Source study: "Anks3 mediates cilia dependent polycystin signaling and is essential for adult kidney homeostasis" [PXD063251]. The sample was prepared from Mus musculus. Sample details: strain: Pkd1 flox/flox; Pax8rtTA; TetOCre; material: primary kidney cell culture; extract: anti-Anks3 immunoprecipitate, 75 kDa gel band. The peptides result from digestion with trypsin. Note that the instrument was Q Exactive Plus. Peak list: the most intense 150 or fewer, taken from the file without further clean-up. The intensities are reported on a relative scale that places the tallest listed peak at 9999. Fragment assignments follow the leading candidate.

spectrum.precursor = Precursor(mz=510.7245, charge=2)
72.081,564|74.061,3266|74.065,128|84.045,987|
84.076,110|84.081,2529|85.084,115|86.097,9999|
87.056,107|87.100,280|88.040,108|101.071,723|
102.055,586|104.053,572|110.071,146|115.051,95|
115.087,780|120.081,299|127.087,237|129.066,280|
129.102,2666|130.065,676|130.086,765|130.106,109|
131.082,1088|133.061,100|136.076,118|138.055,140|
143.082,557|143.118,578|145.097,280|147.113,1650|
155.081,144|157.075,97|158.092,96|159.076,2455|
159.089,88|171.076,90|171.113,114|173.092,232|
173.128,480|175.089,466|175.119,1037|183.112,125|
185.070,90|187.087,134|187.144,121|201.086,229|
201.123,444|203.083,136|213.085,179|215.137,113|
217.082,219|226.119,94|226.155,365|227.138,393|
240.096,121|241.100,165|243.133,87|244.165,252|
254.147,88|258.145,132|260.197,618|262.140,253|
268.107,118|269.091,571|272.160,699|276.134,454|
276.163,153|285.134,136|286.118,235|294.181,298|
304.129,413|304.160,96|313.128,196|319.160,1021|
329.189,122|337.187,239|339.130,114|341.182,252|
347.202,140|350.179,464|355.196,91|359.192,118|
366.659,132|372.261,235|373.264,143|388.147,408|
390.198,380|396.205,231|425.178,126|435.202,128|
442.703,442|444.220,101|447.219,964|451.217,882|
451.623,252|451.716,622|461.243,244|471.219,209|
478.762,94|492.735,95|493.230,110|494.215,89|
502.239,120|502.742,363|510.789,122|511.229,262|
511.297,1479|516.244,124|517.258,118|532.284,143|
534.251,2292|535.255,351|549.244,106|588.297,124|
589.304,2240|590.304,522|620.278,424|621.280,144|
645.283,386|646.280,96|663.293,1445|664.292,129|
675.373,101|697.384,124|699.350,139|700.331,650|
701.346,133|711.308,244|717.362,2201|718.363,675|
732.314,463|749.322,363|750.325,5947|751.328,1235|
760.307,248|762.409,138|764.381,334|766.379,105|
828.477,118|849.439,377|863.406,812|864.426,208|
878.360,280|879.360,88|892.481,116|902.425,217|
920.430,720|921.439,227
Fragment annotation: 84.045: immonium E-H2O, 87.056: immonium N, 102.055: immonium E, 104.053: immonium M, 115.087: a2, 143.082: b2, 158.092: y1-NH3, 175.119: y1, 304.160: y2, 435.202: y3, 549.244: y4, 620.278: y5, 621.280: y5 M+1, 749.322: y6, 878.360: y7, 879.360: y7 M+1
Proposed sequence: AAEEANMER (90%)
Formula: C39H65N13O17S | Calculated mass: 1019.4342 Da | Precursor error: +0.2 ppm | Cleavages seen: 7 of 8 | Taxon: Mus musculus | Neutral mass: 1019.434 Da
Another precursor seems to contribute: TGLSESGAGDK, 2+, precursor 511.24. Ions: 147.113: y1, 159.076: b2, 262.140: y2, 272.160: b3, 319.160: y3, 359.192: b4, 390.198: y4, 447.219: y5, 534.251: y6, 663.293: y7, 750.325: y8, 863.406: y9, 920.430: y10